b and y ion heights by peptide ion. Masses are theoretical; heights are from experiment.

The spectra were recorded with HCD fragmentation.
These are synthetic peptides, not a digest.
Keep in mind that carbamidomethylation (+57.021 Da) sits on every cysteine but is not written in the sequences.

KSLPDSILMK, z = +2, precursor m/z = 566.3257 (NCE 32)
147.113 42 y1
216.134 10 b2
278.153 22 y2
329.218 15 b3
391.237 15 y3
402.220 5 y7²⁺
458.762 2 y8²⁺
504.321 3 y4
541.298 3 b5
591.353 15 y5
628.330 3 b6
706.380 3 y6
741.414 14 b7
803.433 100 y7
854.498 19 b8
916.517 24 y8
985.539 14 b9
1003.549 49 y9

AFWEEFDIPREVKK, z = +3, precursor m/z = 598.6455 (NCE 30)
147.113 12 y1
219.113 24 b2
275.208 7 y2
374.276 4 y3
378.740 4 y6²⁺
405.192 6 b3
435.282 14 y7²⁺
492.795 5 y8²⁺
534.235 3 b4
566.330 16 y9²⁺
630.851 43 y10²⁺
663.277 1 b5
695.372 76 y11²⁺
756.473 19 y6
788.412 100 y12²⁺
861.946 3 y13²⁺
869.557 9 y7
984.584 6 y8
1131.652 5 y9
1260.695 4 y10
1389.737 2 y11

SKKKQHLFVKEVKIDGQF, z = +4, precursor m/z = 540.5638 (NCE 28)
166.086 100 y1
216.134 8 b2
369.224 8 b6²⁺
425.767 21 b7²⁺
451.938 6 b11³⁺
484.961 6 b12³⁺
499.301 19 b8²⁺
527.659 4 b13³⁺
548.835 19 b9²⁺
565.354 6 b14³⁺
603.696 10 b15³⁺
612.882 8 b10²⁺
622.703 21 b16³⁺
648.707 4 y16³⁺
665.390 60 b17³⁺
677.404 4 b11²⁺
726.938 6 b12²⁺

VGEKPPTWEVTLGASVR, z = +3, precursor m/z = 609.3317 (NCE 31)
157.097 6 b2
175.119 7 y1
274.187 2 y2
286.140 4 b3
301.685 2 y6²⁺
304.674 1 b6²⁺
361.219 6 y3
414.235 4 b4
432.257 11 y4
448.237 4 b8²⁺
489.278 100 y5
511.287 2 b5
512.759 20 b9²⁺
562.293 3 b10²⁺
602.362 39 y6
609.828 2 y11²⁺
612.817 5 b11²⁺
697.869 5 b13²⁺
703.410 63 y7
706.880 11 y13²⁺
709.388 13 b7
770.928 2 y14²⁺
802.478 22 y8
863.960 3 y16²⁺
895.467 17 b8
931.521 8 y9
1024.510 28 b9
1117.600 1 y10
1123.578 4 b10
1224.626 2 b11
1412.753 1 y13

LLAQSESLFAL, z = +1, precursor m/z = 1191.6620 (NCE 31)
227.175 100 b2
298.213 38 b3
350.207 17 y3
426.271 62 b4
513.303 36 b5
642.346 28 b6
729.378 72 b7
842.462 34 b8
989.530 23 b9
1060.567 13 b10

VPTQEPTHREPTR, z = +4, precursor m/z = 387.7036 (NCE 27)
175.119 6 y1
197.128 3 b2
265.812 2 y6³⁺
329.685 4 y5²⁺
331.846 11 y8³⁺
373.219 12 y3
398.215 24 y6²⁺
417.546 2 y10³⁺
426.235 4 b4
448.738 17 y7²⁺
451.229 16 y11³⁺
483.580 89 y12³⁺
497.265 100 y8²⁺
502.262 3 y4
555.277 3 b5
561.786 46 y9²⁺
625.815 73 y10²⁺
676.339 96 y11²⁺